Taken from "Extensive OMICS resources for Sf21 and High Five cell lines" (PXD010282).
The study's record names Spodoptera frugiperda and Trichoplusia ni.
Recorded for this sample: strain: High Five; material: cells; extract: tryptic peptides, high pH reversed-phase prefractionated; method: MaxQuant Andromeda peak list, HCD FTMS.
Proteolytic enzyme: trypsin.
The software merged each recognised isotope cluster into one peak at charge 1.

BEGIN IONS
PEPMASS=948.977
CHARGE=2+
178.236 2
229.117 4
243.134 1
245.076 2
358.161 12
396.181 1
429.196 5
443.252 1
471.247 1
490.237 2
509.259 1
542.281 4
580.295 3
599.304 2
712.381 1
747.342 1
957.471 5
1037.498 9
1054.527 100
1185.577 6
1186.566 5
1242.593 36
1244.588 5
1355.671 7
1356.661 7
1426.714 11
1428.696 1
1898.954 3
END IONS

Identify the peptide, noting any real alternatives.
  LDEIALGMPPLQEGNSGR | 99%

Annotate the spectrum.
229.117 = b2; 243.134 = int EI; 245.076 = int DE; 358.161 = b3; 429.196 = int DEIA; 443.252 = a4; 471.247 = b4; 490.237 = y5; 542.281 = b5; 712.381 = b7; 747.342 = y7; 957.471 = y9; 1037.498 = y10-NH3; 1054.527 = y10; 1185.577 = y11; 1242.593 = y12; 1355.671 = y13; 1426.714 = y14

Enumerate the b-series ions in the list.
b2, b3, b4, b5 and b7.

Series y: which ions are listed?
y5, y7, y9, y10, y11, y12, y13 and y14.